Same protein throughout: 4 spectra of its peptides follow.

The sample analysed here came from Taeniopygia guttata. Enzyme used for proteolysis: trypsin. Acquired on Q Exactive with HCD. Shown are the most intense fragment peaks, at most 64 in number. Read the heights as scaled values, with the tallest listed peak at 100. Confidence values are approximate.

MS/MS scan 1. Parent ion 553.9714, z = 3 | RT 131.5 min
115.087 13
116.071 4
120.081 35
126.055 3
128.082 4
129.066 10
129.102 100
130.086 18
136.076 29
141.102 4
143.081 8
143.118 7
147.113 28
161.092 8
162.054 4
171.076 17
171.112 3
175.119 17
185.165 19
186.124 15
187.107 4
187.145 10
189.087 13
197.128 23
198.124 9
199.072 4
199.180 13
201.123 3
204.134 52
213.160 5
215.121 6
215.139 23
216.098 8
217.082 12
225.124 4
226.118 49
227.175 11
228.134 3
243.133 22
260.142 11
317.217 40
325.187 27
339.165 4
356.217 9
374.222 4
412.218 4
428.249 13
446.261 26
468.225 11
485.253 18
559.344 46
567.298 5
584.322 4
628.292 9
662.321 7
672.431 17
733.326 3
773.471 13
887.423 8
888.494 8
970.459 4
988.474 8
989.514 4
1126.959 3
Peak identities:
147.113 → y1 +K
204.134 → y2 +G
317.217 → y3 +I
446.261 → y4 +E
559.344 → y5 +L
672.431 → y6 +L
773.471 → y7 +T
888.494 → y8 +D
260.142 → b2 +KM
485.253 → b4 +PQ
243.133 → b4++
584.322 → b5 +V
887.423 → b8 +STD
988.474 → b9 +T
129.102 → y1-H2O
130.086 → y1-NH3
186.124 → y2-H2O
187.107 → y2-NH3
428.249 → y4-H2O
215.121 → y4-NH3++
468.225 → b4-NH3
567.298 → b5-NH3
970.459 → b9-H2O
325.187 → internal-PQV
356.217 → internal-LLE
412.218 → internal-PQVS
628.292 → internal-PQVSTD
Ranking:
1. KMPQVSTDTLLEIGK | 99%

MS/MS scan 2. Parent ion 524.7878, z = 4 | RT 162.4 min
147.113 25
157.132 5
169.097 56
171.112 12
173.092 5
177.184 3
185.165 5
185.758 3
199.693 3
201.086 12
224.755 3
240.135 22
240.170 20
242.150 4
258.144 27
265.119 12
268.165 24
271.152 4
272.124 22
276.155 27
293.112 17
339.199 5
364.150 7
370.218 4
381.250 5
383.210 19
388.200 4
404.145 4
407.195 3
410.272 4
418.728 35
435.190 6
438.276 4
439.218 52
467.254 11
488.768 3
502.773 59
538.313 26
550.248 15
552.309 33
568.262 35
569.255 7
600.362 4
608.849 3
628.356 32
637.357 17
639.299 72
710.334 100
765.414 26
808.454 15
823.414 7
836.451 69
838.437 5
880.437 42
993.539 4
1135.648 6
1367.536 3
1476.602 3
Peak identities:
147.113 → y1 +K
276.155 → y2 +E
439.218 → y3 +Y
568.262 → y4 +E
639.299 → y5 +A
710.334 → y6 +A
823.414 → y7 +L
880.437 → y8 +G
271.152 → b2 +RN
258.144 → b4++ +PF
628.356 → b5 +L
765.414 → b6 +H
383.210 → b6++
836.451 → b7 +A
418.728 → b7++
467.254 → b8++ +P
502.773 → b9++ +A
552.309 → b10++ +V
608.849 → b11++ +L
637.357 → b12++ +G
550.248 → y4-H2O
600.362 → a5
808.454 → a7
169.097 → internal-AP
171.112 → internal-AV
173.092 → internal-AE-CO
201.086 → internal-AE
240.135 → internal-APA
242.150 → internal-GLA
265.119 → internal-EY-CO
268.165 → internal-PAV
272.124 → internal-AAE
293.112 → internal-EY
364.150 → internal-AEY
381.250 → internal-PAVL
435.190 → internal-AAEY
Ranking:
1. RNPFLHAPAVLGLAAEYEK | 99%

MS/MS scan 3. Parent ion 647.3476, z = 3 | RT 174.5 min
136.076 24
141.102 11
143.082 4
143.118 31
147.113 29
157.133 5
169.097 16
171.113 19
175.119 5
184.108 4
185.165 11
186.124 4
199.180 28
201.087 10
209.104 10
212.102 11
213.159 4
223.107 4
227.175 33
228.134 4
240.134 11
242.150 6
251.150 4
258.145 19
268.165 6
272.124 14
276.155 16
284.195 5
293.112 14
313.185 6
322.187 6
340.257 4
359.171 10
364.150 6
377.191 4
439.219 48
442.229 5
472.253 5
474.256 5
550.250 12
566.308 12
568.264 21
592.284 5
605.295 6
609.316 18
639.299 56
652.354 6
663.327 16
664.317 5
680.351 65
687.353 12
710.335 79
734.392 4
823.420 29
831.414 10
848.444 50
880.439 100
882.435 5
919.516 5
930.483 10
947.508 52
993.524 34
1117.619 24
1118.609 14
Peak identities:
147.113 → y1 +K
276.155 → y2 +E
439.219 → y3 +Y
568.264 → y4 +E
639.299 → y5 +A
710.335 → y6 +A
823.420 → y7 +L
880.439 → y8 +G
993.524 → y9 +L
212.102 → b2 +NP
359.171 → b3 +F
472.253 → b4 +L
609.316 → b5 +H
680.351 → b6 +A
848.444 → b8 +PA
947.508 → b9 +V
474.256 → b9++
1117.619 → b11 +LG
258.145 → y2-H2O
550.250 → y4-H2O
592.284 → b5-NH3
663.327 → b6-NH3
831.414 → b8-NH3
930.483 → b9-NH3
184.108 → a2
652.354 → a6
919.516 → a9
141.102 → internal-AP-CO
143.082 → internal-AA
143.118 → internal-AV-CO
169.097 → internal-AP
171.113 → internal-AV
185.165 → internal-VL-CO
201.087 → internal-AE
209.104 → internal-HA
213.159 → internal-VL
240.134 → internal-APA
242.150 → internal-GLA
251.150 → internal-LH
268.165 → internal-PAV
272.124 → internal-AAE
284.195 → internal-AVL
293.112 → internal-EY
313.185 → internal-GLAA
322.187 → internal-LHA
364.150 → internal-AEY
377.191 → internal-HAPA
566.308 → internal-PFLHA
136.076 → immonium Y
Ranking:
1. NPFLHAPAVLGLAAEYEK | 99%

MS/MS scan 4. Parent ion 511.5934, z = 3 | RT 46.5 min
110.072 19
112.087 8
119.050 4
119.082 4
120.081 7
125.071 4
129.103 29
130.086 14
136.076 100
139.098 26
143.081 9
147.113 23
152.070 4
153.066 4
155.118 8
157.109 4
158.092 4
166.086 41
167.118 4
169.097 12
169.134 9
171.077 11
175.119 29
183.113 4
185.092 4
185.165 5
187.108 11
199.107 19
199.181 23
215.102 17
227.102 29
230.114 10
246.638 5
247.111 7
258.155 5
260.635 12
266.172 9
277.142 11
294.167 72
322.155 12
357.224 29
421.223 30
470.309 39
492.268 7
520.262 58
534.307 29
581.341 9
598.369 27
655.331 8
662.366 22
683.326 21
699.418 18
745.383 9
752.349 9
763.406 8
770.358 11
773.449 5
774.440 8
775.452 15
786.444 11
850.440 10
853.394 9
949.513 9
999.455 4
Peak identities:
175.119 → y1 +R
322.155 → y2 +M[Oxidation]
421.223 → y3 +V
534.307 → y4 +L
662.366 → y5 +Q
763.406 → y6 +T
850.440 → y7 +S
294.167 → b2 +RH
520.262 → b4 +PE
260.635 → b4++
683.326 → b5 +Y
770.358 → b6 +S
157.109 → y1-H2O
158.092 → y1-NH3
258.155 → y2-CH4SO
153.066 → y2-NH3++
357.224 → y3-CH4SO
470.309 → y4-CH4SO
598.369 → y5-CH4SO
699.418 → y6-CH4SO
786.444 → y7-CH4SO
949.513 → y8-CH4SO
277.142 → b2-NH3
187.108 → b3-H2O++
752.349 → b6-H2O
853.394 → b7-H2O
266.172 → a2
492.268 → a4
655.331 → a5
199.107 → internal-PE-CO
227.102 → internal-PE
230.114 → internal-TQ
247.111 → internal-VM[Oxidation]
110.072 → immonium H
112.087 → immonium R-NH3
136.076 → immonium Y
Ranking:
1. RHPEYSTQLVM[Oxidation]R | 99%

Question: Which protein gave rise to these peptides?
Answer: Albumin (LOC751979, A0A674HGM4).

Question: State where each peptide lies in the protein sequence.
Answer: RNPFLHAPAVLGLAAEYEK (173-191), NPFLHAPAVLGLAAEYEK (174-191), RHPEYSTQLVMR (365-376), KMPQVSTDTLLEIGK (442-456).

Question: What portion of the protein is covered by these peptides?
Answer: Residues covered: 46; residues in the protein: 615; coverage: 7%.